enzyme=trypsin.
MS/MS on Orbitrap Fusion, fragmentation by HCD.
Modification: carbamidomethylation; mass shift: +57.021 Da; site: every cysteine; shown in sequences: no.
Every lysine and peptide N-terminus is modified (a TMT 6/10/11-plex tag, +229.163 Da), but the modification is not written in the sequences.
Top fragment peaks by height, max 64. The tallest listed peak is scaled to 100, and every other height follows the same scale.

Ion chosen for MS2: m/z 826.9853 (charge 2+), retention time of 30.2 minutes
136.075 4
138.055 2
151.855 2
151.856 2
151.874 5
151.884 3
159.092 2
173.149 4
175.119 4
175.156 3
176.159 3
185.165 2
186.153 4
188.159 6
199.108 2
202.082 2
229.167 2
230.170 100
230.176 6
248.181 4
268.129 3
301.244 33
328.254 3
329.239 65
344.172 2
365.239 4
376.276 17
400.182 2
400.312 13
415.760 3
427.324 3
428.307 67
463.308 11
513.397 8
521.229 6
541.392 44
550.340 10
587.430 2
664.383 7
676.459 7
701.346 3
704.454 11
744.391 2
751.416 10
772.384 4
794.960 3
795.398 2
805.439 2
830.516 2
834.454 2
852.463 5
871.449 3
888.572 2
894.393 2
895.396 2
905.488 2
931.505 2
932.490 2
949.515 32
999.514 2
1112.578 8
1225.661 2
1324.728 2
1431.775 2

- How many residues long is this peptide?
  The peptide has 11 residues.

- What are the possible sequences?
  VVLYPTSNSSK
Assignment confidence: secure

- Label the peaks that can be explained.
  [(230.170, "intact tag"), (428.307, "b2+"), (329.239, "b1+"), (541.392, "b3+"), (301.244, "a1+"), (949.515, "y7+"), (376.276, "y1+"), (400.312, "a2+"), (704.454, "b4+"), (463.308, "y2+"), (751.416, "y5+"), (550.340, "y3+"), (1112.578, "y8+"), (513.397, "a3+"), (664.383, "y4+"), (676.459, "a4+"), (852.463, "y6+"), (136.075, "imm. Y"), (931.505, "y7-H2O+"), (932.490, "y7-NH3+"), (1225.661, "y9+"), (1324.728, "y10+"), (199.108, "int PT"), (202.082, "int SN"), (834.454, "y6-H2O+"), (400.182, "int PTSN")]

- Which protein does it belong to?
  Calcium dependent secretion activator 2 (Cadps2, A0A8I6GDI0), residues 450 to 460; the same sequence is also encoded elsewhere (other genes: 1).